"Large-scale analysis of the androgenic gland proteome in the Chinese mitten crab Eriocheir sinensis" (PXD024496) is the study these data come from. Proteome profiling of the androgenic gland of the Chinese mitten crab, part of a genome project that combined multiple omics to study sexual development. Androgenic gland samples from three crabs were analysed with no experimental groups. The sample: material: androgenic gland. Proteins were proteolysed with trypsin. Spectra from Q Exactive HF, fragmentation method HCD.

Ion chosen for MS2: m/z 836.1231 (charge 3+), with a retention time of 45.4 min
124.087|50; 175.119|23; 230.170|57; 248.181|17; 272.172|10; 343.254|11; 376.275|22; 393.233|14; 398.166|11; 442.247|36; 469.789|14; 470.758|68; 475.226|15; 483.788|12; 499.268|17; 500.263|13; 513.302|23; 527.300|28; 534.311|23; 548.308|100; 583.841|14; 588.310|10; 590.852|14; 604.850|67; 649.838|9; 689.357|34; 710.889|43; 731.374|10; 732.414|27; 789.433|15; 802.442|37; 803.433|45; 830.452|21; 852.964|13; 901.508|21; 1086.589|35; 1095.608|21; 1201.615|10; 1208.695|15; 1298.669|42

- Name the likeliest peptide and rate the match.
  (tmt)-EK(tmt)SYELPDGQVITIGNER (confidence 0.99)

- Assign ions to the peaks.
  548.308 = b5^2+, 604.850 = b6^2+, 230.170 = tag ion, 803.433 = b10^2+, 710.889 = b8^2+, 1298.669 = y12, 802.442 = y7, 1086.589 = y10, 689.357 = y6, 175.119 = y1, 830.452 = precursor-NH3^3+, 901.508 = y8, 1095.608 = b5, 1208.695 = b6, 475.226 = y4, 852.964 = b11^2+, 483.788 = b4^2+, 398.166 = internal PDGQ, 588.310 = y5, 1201.615 = y11, 649.838 = y12^2+

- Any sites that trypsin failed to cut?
  1 found, after K2.